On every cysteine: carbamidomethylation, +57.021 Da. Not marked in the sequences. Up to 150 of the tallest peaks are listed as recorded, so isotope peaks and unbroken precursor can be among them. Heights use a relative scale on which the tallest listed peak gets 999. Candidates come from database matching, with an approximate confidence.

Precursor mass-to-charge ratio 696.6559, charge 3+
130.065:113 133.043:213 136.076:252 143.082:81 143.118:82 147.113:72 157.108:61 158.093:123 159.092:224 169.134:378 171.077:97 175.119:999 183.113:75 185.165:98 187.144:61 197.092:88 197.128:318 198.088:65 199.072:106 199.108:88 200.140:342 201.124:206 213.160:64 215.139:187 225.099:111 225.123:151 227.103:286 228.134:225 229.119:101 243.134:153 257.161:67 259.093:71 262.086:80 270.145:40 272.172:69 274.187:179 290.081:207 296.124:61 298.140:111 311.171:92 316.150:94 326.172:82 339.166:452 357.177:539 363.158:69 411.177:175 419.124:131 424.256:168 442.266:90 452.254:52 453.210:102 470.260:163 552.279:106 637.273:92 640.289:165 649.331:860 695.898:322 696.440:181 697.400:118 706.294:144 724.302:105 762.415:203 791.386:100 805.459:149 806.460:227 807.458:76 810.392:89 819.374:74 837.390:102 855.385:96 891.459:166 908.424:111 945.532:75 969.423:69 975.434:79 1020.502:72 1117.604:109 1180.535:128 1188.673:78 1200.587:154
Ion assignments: 175.12 is y1, 453.21 is y3, 552.28 is y4, 649.33 is y5, 762.42 is y6, 891.46 is y7, 1020.50 is y8, 1180.54 is y9, 225.10 is b2, 411.18 is b3, 637.27 is b5, 724.30 is b6, 837.39 is b7, 908.42 is b8, 157.11 is y1-H2O, 158.09 is y1-NH3, 706.29 is b6-H2O, 819.37 is b7-H2O, 419.12 is CEE internal, 133.04 is imm C(cam), 136.08 is imm Y, 159.09 is imm W
Candidate peptides:
  HSWPESLACEELPVYDR [0.99]
Mods: only the fixed ones
Theoretical neutral mass: 2086.9418 Da
Mass error: +1.9 ppm
Intensity explained: 36%
Bonds covered: 13 of 16
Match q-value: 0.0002
Observed mass: 2086.946 Da
Order taken from the database: H1-S2, P4-E5, Y15-D16

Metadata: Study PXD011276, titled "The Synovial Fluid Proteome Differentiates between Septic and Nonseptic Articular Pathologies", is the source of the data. The analysed material came from Equus caballus. Sample conditions: material: synovial fluid; health: healthy; collection: post mortem, abattoir; extract: ProteoMiner low-abundance protein enrichment, on-bead tryptic digest. The sample was digested using trypsin. MS/MS acquired on Q Exactive.